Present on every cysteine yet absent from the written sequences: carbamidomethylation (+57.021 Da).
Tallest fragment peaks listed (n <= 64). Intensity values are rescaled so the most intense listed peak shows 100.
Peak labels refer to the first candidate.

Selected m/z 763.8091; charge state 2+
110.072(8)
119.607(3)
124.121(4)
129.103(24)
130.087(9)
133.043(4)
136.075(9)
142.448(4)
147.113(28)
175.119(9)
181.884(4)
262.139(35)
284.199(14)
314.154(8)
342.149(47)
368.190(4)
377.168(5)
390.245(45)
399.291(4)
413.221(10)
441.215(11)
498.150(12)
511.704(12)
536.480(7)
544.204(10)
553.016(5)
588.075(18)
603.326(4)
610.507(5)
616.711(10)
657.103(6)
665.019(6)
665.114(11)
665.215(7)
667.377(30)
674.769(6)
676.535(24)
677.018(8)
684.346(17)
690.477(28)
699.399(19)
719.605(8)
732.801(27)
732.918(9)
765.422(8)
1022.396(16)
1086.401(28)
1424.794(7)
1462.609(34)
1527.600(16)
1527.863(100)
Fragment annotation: 147.11 [y1], 262.14 [y2], 377.17 [y3], 1086.40 [y8], 342.15 [b3], 441.22 [b4], 129.10 [y1-H2O], 130.09 [y1-NH3], 314.15 [a3], 413.22 [a4], 133.04 [imm(C(cam))]
Peptide call: [-17.0265]-QMVVCCNKM[+15.9949]DDK
Assignment confidence: strong
Also possible: none
Mass error: +0.2 ppm | Bonds covered: 5 of 11 | Residues the ladder does not order: Q1-V3, C5-M9

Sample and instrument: The biological source of the sample is Trypanosoma brucei. Experimental condition: material: cells; time: bloodstream form. Protein cleavage by trypsin. Which instrument? Q Exactive. Peaks come from MaxQuant's processed lists, in which most multiply charged fragments are given as 1+.